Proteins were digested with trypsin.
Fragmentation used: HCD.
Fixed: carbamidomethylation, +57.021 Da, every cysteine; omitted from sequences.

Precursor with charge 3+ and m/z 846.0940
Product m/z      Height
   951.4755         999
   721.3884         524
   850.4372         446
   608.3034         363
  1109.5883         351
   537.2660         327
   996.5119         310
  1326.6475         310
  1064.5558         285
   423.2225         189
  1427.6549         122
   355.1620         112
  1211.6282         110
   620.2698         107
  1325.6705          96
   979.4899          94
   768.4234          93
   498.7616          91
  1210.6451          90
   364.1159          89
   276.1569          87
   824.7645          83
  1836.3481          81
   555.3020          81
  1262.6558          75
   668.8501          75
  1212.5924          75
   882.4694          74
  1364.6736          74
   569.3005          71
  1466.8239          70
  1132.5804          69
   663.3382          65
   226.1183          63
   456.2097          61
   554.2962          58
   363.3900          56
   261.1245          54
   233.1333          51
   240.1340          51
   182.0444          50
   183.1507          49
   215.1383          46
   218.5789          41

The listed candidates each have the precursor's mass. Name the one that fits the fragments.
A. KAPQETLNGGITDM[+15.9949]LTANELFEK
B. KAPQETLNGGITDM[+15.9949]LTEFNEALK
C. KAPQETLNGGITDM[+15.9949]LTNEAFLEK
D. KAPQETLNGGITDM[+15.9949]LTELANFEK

D. Looking at matched b and y ions, we get 17 for A, 16 for B, 16 for C and 20 for D.

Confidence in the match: 0.99
Explained peaks: 215.1383: internal TL, 226.1183: internal PQ, 233.1333: internal M[+15.9949]L-CO, 261.1245: internal M[+15.9949]L, 276.1569: y2+, 355.1620: internal PQE, 364.1159: internal TDM[+15.9949], 423.2225: y3+, 456.2097: internal PQET, 498.7616: b10++, 537.2660: y4+, 554.2962: b5+, 555.3020: b11++, 608.3034: y5+, 663.3382: b13++, 721.3884: y6+, 768.4234: b7+, 824.7645: parent-CH4SO+++, 850.4372: y7+, 882.4694: b8+, 951.4755: y8+, 979.4899: b10-NH3+, 996.5119: b10+, 1064.5558: y9+, 1109.5883: b11+, 1210.6451: b12+, 1325.6705: b13+, 1326.6475: y11+, 1427.6549: y12+